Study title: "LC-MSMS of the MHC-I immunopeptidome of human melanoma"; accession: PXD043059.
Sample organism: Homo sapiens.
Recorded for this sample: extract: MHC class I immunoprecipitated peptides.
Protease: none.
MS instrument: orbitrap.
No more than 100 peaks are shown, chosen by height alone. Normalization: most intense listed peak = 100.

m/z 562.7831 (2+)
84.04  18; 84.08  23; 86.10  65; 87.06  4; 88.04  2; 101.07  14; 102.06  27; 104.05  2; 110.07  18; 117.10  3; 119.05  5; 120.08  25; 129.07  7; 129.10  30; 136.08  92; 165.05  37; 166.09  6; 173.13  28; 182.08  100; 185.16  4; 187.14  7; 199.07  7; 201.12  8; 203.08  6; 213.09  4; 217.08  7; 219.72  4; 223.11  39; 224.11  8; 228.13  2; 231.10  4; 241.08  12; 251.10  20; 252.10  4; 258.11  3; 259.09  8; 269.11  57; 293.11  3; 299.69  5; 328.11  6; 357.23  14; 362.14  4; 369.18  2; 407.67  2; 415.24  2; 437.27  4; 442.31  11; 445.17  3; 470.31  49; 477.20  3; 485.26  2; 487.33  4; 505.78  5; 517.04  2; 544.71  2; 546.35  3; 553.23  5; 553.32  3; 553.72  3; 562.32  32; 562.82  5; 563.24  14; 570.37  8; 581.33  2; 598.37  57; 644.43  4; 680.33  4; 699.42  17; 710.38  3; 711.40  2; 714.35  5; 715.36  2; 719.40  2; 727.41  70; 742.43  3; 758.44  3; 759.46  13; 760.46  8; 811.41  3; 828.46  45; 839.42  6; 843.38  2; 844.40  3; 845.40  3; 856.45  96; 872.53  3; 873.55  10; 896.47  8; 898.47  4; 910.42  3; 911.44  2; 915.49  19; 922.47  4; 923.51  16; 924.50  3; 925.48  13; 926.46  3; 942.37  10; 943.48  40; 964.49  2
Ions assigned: [(182.08, "y1"), (269.11, "y2"), (357.23, "b3"), (470.31, "b4"), (598.37, "b5"), (299.69, "b5 2+"), (727.41, "b6"), (856.45, "b7"), (943.48, "b8"), (251.10, "y2-H2O"), (710.38, "b6-NH3"), (839.42, "b7-NH3"), (925.48, "b8-H2O"), (926.46, "b8-NH3"), (442.31, "a4"), (570.37, "a5"), (699.42, "a6"), (828.46, "a7"), (915.49, "a8"), (173.13, "int(SL-CO)"), (199.07, "int(ES-H2O)"), (201.12, "int(SL)"), (217.08, "int(ES)"), (231.10, "int(EE-CO)"), (241.08, "int(EE-H2O)"), (258.11, "int(QE)"), (259.09, "int(EE)"), (86.10, "imm(L/I)"), (101.07, "imm(Q)"), (102.06, "imm(E)"), (136.08, "imm(Y)"), (252.10, "y2-H2O iso1")]
Candidates:
- RSLLQEESY (99%)
Calculated monoisotopic mass: 1123.5510 Da
Share of listed intensity explained: 65%
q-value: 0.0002
Order not shown by the fragments: R1-L3